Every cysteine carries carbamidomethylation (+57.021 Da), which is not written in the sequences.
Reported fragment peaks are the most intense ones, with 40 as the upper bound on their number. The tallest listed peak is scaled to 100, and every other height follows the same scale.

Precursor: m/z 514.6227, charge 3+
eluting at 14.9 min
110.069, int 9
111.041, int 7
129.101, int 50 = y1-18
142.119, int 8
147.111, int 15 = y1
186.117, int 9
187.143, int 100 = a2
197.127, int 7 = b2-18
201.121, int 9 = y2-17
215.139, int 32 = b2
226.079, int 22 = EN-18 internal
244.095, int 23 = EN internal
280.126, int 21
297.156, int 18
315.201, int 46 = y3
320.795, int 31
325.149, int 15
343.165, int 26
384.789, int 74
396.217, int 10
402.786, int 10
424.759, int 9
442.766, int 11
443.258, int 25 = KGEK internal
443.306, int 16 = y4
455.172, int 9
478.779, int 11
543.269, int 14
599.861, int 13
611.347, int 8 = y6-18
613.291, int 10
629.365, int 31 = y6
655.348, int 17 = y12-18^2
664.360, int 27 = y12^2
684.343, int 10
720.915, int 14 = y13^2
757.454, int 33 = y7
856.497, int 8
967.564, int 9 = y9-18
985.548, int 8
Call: TLENVEVKGEKPAK [99%]
Elemental formula: C67H116N18O23 | Calculated monoisotopic mass: 1540.8461 Da | Precursor error: +0.1 ppm | Bond coverage: 7 of 13 | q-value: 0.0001 | Organism: Oryctolagus cuniculus | Measured neutral mass: 1540.846 Da | Residues whose order the peaks leave open: E3-V7, G9-E10, P12-A13

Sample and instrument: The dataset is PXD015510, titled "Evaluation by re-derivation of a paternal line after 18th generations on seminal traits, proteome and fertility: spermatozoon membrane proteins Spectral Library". The sample was taken from Oryctolagus cuniculus cuniculus. Sample conditions: strain: paternal line R; material: spermatozoa. Peptides were produced with trypsin as the protease. Data were collected on TripleTOF 5600.